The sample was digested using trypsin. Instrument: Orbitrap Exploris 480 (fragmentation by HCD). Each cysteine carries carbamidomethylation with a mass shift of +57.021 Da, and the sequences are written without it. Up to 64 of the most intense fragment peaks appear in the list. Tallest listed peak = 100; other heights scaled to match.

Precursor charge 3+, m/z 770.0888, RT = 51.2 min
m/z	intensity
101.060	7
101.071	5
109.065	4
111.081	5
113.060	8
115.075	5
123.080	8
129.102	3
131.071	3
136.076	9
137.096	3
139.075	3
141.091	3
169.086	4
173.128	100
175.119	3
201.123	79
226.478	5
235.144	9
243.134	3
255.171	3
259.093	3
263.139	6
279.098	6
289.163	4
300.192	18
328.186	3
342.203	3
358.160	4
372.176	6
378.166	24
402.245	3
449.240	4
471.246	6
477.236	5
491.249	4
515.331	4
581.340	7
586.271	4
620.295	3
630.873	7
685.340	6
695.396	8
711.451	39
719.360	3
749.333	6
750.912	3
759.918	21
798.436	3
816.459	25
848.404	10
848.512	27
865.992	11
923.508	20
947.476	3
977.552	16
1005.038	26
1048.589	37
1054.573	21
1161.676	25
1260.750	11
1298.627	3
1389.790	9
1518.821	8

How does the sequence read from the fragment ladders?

A neutral mass of 2307.245 Da follows from the precursor at m/z 770.0888 with charge 3+.

y series, C-terminal end first, starting from the mass of water plus a proton (19.018):
y1 175.119: +156.101 = R
y2 289.163: +114.044 = N
y3 402.245: +113.082 = L/I
y4 515.331: +113.086 = L/I
y6 711.451: +196.120 = a gap that may be P + V (this step gives no order)
y7 848.512: +137.061 = H
y8 977.552: +129.040 = E
y9 1048.589: +71.037 = A
y10 1161.676: +113.087 = L/I
y11 1260.750: +99.074 = V
y12 1389.790: +129.040 = E
y13 1518.821: +129.031 = E
MH+ exceeds the last y ion by 789.43, corresponding to an unassigned stretch

Reading the b ions from the N-terminus, with a proton (1.007) as the start:
b2 201.123: +200.116 = a gap that may be L/I + S, or T + V (this step gives no order)
b3 300.192: +99.069 = V

From b 300.192, y 1518.821 and the neutral mass: 490.25 = an unassigned stretch

Reading, N- to C-terminus: <gap 200.116>V<gap 490.25>EEVLAEH<gap 196.120>LLNR (unresolved stretches are given as masses). Read L as L or I.

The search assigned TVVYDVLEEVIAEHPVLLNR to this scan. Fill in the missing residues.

200.116 Da is TV, whose residues add up to 200.116.
490.25 Da is YDVL, whose residues add up to 490.243.
196.120 Da is PV, whose residues add up to 196.121.
Its calculated mass is 2307.247 Da, and the precursor gives 2307.245.

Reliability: confident
Peak annotations:
136.076 immonium Y
173.128 a2
175.119 y1
201.123 b2
235.144 internal-VY-28
243.134 internal-LE
259.093 internal-EE
263.139 internal-VY
279.098 internal-YD
289.163 y2
300.192 b3
328.186 internal-DVL
342.203 internal-VLE
358.160 internal-EEV
372.176 internal-LEE
378.166 internal-VYD
402.245 y3
471.246 internal-VLEE
477.236 internal-VVYD
491.249 internal-YDVL
515.331 y4
581.340 y10^2+
630.873 y11^2+
695.396 y12^2+
711.451 y6
750.912 y13-18^2+
759.918 y13^2+
816.459 y14^2+
848.512 y7
865.992 y15^2+
923.508 y16^2+
977.552 y8
1005.038 y17^2+
1048.589 y9
1054.573 y18^2+
1161.676 y10
1260.750 y11
1389.790 y12
1518.821 y13